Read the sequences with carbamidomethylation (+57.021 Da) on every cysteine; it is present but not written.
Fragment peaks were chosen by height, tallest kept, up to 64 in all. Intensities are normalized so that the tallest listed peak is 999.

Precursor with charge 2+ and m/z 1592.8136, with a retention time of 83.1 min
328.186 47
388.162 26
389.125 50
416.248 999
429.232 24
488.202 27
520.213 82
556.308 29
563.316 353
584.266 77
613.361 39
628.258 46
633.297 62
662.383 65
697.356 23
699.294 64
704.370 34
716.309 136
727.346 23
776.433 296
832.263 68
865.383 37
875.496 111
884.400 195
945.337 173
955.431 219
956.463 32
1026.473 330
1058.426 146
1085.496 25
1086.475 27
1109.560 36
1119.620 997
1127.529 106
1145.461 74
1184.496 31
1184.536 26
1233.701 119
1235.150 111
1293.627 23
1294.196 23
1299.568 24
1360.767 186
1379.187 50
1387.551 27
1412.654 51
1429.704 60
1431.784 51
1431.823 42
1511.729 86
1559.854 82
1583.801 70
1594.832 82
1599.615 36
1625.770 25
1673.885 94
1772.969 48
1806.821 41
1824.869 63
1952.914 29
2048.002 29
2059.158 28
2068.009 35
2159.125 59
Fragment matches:
y4 416.248
y10 1119.620
y5 563.316
b11 1026.473
y7 776.433
b10 955.431
b9 884.400
y13 1360.767
b7 716.309
y26(2+) 1235.150
y8 875.496
b12 1127.529
y17 1673.885
b16 1511.729
y16 1559.854
prec-H2O(2+) 1583.801
y6 662.383
b20 1824.869
y22 2159.125
y14 1431.784
b15 1412.654
y18 1772.969
b3 328.186
b20-H2O 1806.821
int PFVNVF 704.370
b22 1952.914
b23-H2O 2048.002
b13 1184.536
b17 1625.770
b4 429.232
b14 1299.568
Proposed sequence: DLVTGDDPAAATGDIVNGAAGALPFVNVFPATK (99%)
Mods: none
Error: +1.2 ppm
Share of listed intensity explained: 74%
Cleavages seen: 21 of 32
Species: Pseudomonas phage
Neutral mass: 3183.613 Da
Residues whose order the peaks leave open: D1-V3, G5-D7, P8-A9, G18-A19, G21-A22, P24-F25, P30-K33

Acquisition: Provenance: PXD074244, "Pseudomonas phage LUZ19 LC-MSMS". The sample originates from Pseudomonas phage LUZ19. Cleavage enzyme: trypsin. The instrument was impact II.